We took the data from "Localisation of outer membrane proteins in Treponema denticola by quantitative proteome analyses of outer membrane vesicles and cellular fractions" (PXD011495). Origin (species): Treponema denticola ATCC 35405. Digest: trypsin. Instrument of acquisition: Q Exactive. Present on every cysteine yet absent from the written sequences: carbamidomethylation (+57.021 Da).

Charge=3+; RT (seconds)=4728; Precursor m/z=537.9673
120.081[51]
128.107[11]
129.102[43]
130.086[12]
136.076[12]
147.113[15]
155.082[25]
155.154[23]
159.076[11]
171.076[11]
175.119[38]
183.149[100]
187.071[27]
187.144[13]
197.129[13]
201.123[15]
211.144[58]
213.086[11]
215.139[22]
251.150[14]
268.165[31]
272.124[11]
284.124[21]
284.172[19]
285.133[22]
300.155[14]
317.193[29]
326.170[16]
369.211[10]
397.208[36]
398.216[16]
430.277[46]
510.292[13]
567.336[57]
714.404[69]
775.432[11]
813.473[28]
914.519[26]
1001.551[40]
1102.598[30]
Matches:
- [+26.0157]-IAGELTSTVFHIAAR [0.90]
Calculated mass: 1610.8780 Da
Error: +1.3 ppm
Explained intensity: 79%
What each peak is:
120.081 → imm F
159.076 → GE-CO internal
175.119 → y(1)
183.149 → a(2)
187.071 → GE internal
187.144 → LT-CO internal
197.129 → LT-H2O internal
201.123 → TV internal
211.144 → b(2)
215.139 → LT internal
251.150 → HI internal
268.165 → b(3)
284.172 → y(5)^2
285.133 → FH internal
300.155 → GEL internal
317.193 → y(3)
369.211 → a(4)
397.208 → b(4)
398.216 → FHI internal
430.277 → y(4)
510.292 → b(5)
567.336 → y(5)
714.404 → y(6)
813.473 → y(7)
914.519 → y(8)
1001.551 → y(9)
1102.598 → y(10)